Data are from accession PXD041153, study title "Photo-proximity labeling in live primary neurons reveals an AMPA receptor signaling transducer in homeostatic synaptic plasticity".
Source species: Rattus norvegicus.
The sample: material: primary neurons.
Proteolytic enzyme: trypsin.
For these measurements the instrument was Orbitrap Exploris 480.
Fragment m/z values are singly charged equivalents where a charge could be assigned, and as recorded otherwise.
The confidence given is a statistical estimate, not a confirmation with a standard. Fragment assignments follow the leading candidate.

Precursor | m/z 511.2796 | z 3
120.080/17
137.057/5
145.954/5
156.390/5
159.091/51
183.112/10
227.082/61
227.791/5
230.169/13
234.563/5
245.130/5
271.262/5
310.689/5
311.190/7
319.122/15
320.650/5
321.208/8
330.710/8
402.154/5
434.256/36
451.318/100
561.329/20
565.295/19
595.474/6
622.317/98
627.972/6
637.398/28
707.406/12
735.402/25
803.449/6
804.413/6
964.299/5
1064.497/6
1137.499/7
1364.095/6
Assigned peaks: 451.318 y1, 637.398 y2, 434.256 b1, 565.295 b2, 622.317 b3, 735.402 b4, 310.689 y2-NH3++, 707.406 a4, 159.091 imm. W
Peptide call: [+304.2071]-EMGLC[+57.0215]WK[+304.2071]
Est. probability: 99%
Molecular formula: C56[13C]14H112N12[15N]4O17S2 | Precursor mass error: -0.9 ppm | Cleavages seen: 6 of 6 | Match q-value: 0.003 | Source protein: N-acylneuraminate cytidylyltransferase (Cmas, P69060) | Taxon: Rattus norvegicus | Measured neutral mass: 1530.817 Da